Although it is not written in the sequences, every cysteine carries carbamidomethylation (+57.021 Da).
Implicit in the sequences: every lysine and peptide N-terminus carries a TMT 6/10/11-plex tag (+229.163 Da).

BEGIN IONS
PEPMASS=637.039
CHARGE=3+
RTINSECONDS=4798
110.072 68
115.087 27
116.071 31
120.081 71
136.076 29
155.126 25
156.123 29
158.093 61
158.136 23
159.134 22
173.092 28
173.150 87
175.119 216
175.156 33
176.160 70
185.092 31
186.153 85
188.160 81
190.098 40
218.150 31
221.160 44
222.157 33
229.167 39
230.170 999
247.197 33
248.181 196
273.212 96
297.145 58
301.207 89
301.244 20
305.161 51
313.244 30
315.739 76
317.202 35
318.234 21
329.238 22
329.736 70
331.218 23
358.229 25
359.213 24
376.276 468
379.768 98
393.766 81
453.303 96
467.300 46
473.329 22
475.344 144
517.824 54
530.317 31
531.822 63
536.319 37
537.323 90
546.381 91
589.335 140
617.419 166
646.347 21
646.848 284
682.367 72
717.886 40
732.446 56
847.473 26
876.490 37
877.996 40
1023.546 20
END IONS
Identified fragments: 376.276 -> y1+ +K, 475.344 -> y2+ +V, 546.381 -> y3+ +A, 617.419 -> y4+ +A, 732.446 -> y5+ +D, 847.473 -> y6+ +D, 301.207 -> b1+ +A, 329.736 -> b2++ +K, 393.766 -> b3++ +Q, 467.300 -> b4++ +F, 531.822 -> b5++ +E, 589.335 -> b6++ +D, 646.848 -> b7++ +D, 682.367 -> b8++ +A, 717.886 -> b9++ +A, 273.212 -> a1+, 120.081 -> immonium F, 230.170 -> cleaved tag
Call: AKQFEDDAAVK
Probability correct: 0.99
Not ruled out: none in contention
Calculated monoisotopic mass: 1908.0925 Da; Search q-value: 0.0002; Precursor neutral mass: 1908.095 Da; Order not fixed by the main ion series: none

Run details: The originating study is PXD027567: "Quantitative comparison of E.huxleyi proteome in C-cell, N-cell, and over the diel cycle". Sample origin: Emiliania huxleyi. Peptides were generated by digestion with trypsin. Spectra were acquired by HCD fragmentation; the instrument was Q Exactive HF.